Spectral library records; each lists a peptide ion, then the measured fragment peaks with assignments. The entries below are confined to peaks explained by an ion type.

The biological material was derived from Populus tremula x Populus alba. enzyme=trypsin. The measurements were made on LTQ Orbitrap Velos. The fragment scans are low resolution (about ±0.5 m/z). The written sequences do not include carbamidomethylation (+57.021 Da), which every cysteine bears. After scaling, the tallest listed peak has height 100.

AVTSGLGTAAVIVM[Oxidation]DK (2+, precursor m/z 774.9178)
#1 262.13 <12%> [y2]
#2 331.23 <9%> [a4]
#3 409.26 <35%> [y3]
#4 501.36 <13%> [a6]
#5 508.30 <55%> [y4]
#6 511.39 <18%> [b6-H2O]
#7 529.40 <32%> [b6]
#8 568.37 <11%> [b7-H2O]
#9 621.36 <94%> [y5]
#10 690.05 <64%> [y14 2+]
#11 720.47 <41%> [y6]
#12 740.50 <45%> [b9-H2O]
#13 765.72 <76%> [prec-H2O 2+]
#14 791.61 <100%> [y7]
#15 811.61 <20%> [b10-H2O]
#16 862.66 <40%> [y8]
#17 863.65 <20%> [y8 isotope]
#18 910.67 <24%> [b11-H2O]
#19 928.65 <37%> [b11]
#20 1020.69 <90%> [y10]
#21 1021.85 <46%> [y10 isotope]
#22 1023.72 <20%> [b12-H2O]
#23 1041.76 <44%> [b12]
#24 1122.84 <20%> [b13-H2O]
#25 1133.81 <13%> [y11]
#26 1140.88 <24%> [b13]
#27 1141.97 <10%> [b13 isotope]
#28 1190.77 <22%> [y12]
#29 1191.86 <14%> [y12 isotope]
#30 1277.90 <11%> [y13]
#31 1278.97 <8%> [y13 isotope]
ID confidence: 0.99

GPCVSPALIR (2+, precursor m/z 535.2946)
#1 175.04 <3%> [y1]
#2 288.20 <3%> [y2]
#3 297.21 <4%> [b3-H2O]
#4 315.07 <27%> [b3]
#5 386.24 <12%> [a4]
#6 401.29 <2%> [y3]
#7 414.17 <23%> [b4]
#8 415.13 <8%> [b4 isotope]
#9 501.18 <15%> [b5]
#10 507.17 <8%> [y9 2+]
#11 526.48 <25%> [prec-H2O 2+]
#12 569.39 <40%> [y5]
#13 570.43 <9%> [y5 isotope]
#14 656.44 <100%> [y6]
#15 657.46 <35%> [y6 isotope]
#16 755.51 <41%> [y7]
#17 756.54 <21%> [y7 isotope]
#18 895.44 <2%> [b9]
#19 896.58 <1%> [b9 isotope]
#20 915.57 <21%> [y8]
#21 916.60 <8%> [y8 isotope]
ID confidence: 0.99

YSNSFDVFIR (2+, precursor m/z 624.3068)
#1 223.11 <6%> [a2]
#2 251.17 <7%> [b2]
#3 337.19 <4%> [a3]
#4 347.18 <5%> [b3-H2O]
#5 365.32 <5%> [b3]
#6 434.30 <6%> [b4-H2O]
#7 435.43 <35%> [y3]
#8 436.36 <9%> [y3 isotope]
#9 452.34 <7%> [b4]
#10 490.51 <10%> [y8-H2O 2+]
#11 499.30 <8%> [y8 2+]
#12 534.29 <31%> [y4]
#13 615.59 <100%> [prec-H2O 2+]
#14 649.43 <41%> [y5]
#15 650.46 <17%> [y5 isotope]
#16 697.41 <5%> [b6-NH3]
#17 714.42 <8%> [b6]
#18 778.54 <9%> [y6-H2O]
#19 796.53 <63%> [y6]
#20 797.52 <23%> [y6 isotope]
#21 883.63 <20%> [y7]
#22 884.71 <7%> [y7 isotope]
#23 943.53 <3%> [b8-NH3]
#24 997.64 <37%> [y8]
#25 998.67 <14%> [y8 isotope]
#26 1056.57 <5%> [b9-NH3]
#27 1073.70 <10%> [b9]
#28 1074.82 <4%> [b9 isotope]
#29 1084.71 <9%> [y9]
#30 1085.79 <3%> [y9 isotope]
ID confidence: 0.99

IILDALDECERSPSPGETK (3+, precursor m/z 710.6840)
#1 544.64 <39%> [y10 2+]
#2 698.17 <100%> [y7-NH3]
#3 746.32 <40%> [y13 2+]
ID confidence: 0.99